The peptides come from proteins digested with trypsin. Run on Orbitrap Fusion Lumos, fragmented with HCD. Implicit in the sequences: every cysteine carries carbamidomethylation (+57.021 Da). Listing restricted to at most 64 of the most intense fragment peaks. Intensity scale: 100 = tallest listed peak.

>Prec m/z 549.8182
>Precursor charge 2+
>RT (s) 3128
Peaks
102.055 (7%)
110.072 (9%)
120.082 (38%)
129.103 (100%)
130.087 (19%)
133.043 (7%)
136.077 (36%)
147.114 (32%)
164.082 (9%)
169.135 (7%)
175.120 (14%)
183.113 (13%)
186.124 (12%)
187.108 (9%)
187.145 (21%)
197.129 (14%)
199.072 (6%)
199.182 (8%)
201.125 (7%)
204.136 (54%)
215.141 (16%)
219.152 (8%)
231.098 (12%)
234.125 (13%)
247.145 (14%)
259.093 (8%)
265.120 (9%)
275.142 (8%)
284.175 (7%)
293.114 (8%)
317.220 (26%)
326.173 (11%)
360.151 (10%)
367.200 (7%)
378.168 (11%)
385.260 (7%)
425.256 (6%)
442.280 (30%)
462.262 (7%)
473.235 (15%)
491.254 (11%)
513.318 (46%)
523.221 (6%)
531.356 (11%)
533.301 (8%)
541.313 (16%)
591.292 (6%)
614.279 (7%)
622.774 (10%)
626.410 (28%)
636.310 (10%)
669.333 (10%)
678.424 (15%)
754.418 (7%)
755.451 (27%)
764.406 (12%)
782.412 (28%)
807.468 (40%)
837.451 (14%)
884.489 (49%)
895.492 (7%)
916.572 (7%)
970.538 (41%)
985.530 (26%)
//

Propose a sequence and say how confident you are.
KYEFTLIGK
ID confidence: near certain

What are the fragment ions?
y1+	147.114
y2+	204.136
y3+	317.220
y5+	531.356
y6+	678.424
y7+	807.468
y8+	970.538
b5+	669.333
b6+	782.412
b7+	895.492
y1-H2O+	129.103
y1-NH3+	130.087
y2-H2O+	186.124
y2-NH3+	187.108
b2-NH3+	275.142
b6-H2O+	764.406
a6+	754.418
precursor-NH3++	541.313
EFT internal	378.168
EFTL internal	491.254
imm E	102.055
imm F	120.082
imm Y	136.077

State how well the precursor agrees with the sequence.
The mass error is +8.9 ppm, as the calculated m/z is 549.8133.

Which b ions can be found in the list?
b5, b6 and b7.